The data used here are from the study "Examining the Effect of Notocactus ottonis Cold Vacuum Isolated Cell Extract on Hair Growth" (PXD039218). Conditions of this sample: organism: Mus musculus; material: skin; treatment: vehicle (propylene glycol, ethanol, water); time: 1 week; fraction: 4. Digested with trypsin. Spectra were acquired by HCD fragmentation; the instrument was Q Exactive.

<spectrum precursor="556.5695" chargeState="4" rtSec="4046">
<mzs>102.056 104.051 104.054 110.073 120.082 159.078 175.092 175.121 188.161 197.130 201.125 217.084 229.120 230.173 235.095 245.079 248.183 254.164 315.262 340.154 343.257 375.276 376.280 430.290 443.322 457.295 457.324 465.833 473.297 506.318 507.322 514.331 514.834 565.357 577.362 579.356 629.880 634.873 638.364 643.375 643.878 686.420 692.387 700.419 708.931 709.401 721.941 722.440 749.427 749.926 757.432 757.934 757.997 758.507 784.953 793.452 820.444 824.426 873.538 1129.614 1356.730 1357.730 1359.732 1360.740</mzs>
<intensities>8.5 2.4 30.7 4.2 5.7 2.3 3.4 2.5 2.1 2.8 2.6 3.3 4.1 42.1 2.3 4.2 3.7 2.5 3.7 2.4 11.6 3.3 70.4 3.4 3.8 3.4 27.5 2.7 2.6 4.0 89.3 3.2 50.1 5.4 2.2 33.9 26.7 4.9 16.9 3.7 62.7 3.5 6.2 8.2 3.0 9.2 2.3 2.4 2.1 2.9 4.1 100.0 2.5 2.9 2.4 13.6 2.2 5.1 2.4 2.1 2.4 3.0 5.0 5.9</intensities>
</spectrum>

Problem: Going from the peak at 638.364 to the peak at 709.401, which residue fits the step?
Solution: The peaks are 71.037 apart, matching alanine (A) with residue mass 71.037.

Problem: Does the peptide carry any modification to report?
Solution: Yes, the peptide carries a TMT 6/10/11-plex tag on the N-terminus, a TMT 6/10/11-plex tag on K4, deamidation on N5 and a TMT 6/10/11-plex tag on K13.

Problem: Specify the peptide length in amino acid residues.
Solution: A total of 13 residues.

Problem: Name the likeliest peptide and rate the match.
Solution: (+229.16)-LNVK(+229.16)N(+0.98)EELDAMMK(+229.16)
Match confidence: 98%

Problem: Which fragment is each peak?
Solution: 102.056 imm E; 104.054 imm M; 201.125 internal-LD-CO; 217.084 internal-N(+0.98)E-CO; 229.120 internal-LD; 230.173 intact tag; 245.079 internal-N(+0.98)E; 254.164 y2++; 315.262 a1; 343.257 b1; 376.280 y1; 457.324 b4++; 473.297 internal-K(+229.16)N(+0.98); 506.318 b5-NH3++; 507.322 y2; 514.834 b5++; 579.356 b6++; 634.873 b7-H2O++; 638.364 y3; 643.878 b7++; 700.419 b8++; 709.401 y4; 749.427 b9-NH3++; 749.926 b9-NH3++ 13C; 757.934 b9++; 793.452 b10++; 824.426 y5

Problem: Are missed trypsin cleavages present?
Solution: Missed cleavages: 1; C-terminal to K4.

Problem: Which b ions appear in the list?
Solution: b1, b4, b5, b6, b7, b8, b9 and b10.

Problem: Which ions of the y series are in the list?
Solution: y1, y2, y3, y4 and y5.